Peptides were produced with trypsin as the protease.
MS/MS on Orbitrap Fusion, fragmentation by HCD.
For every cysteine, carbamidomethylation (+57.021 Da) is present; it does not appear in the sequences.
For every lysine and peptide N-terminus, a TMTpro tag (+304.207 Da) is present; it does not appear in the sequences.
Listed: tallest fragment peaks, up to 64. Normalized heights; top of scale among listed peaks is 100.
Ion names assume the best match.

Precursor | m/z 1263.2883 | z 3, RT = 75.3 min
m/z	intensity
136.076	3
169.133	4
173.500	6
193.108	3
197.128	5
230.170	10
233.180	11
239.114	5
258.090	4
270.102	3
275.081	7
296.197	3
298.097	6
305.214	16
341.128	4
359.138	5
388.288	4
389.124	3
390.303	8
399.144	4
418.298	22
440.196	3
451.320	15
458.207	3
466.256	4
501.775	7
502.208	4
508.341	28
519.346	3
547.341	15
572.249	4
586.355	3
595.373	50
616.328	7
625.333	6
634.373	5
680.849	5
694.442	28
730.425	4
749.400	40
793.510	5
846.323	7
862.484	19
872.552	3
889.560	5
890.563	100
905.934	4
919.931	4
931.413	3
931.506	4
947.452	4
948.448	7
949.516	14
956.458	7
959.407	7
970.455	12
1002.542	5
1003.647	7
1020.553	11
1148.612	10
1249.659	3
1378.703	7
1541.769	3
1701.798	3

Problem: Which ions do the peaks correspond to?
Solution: 451.320: y1 | 508.341: y2 | 595.373: y3 | 694.442: y4 | 793.510: y5 | 890.563: y6 | 1003.647: y7 | 418.298: b1 | 547.341: b2 | 634.373: b3 | 749.400: b4 | 862.484: b5 | 949.516: b6 | 1020.553: b7 | 1148.612: b8 | 1249.659: b9 | 1378.703: b10 | 1541.769: b11 | 1701.798: b12 | 919.931: b13++ | 970.455: b14++ | 872.552: y6-H2O | 931.506: b6-H2O | 1002.542: b7-H2O | 390.303: a1 | 519.346: a2 | 169.133: PV-CO internal | 197.128: PV internal | 239.114: HT internal | 258.090: PC internal | 270.102: CH-CO internal | 275.081: NC internal | 296.197: PVV internal | 298.097: CH internal | 341.128: TPC-H2O internal | 359.138: TPC internal | 389.124: NCN internal | 399.144: CHT internal | 458.207: PCTV internal | 502.208: NCNI internal | 572.249: PCTVN internal | 136.076: imm Y | 305.214: whole tag

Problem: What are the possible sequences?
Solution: LESDISAQTEYCHTPCTVNCNIPVVSGK
Probability: 0.99

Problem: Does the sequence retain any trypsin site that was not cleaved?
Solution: Count: 0.

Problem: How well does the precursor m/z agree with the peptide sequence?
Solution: Taking 1263.2910 as the calculated m/z, the error equals -2.2 ppm.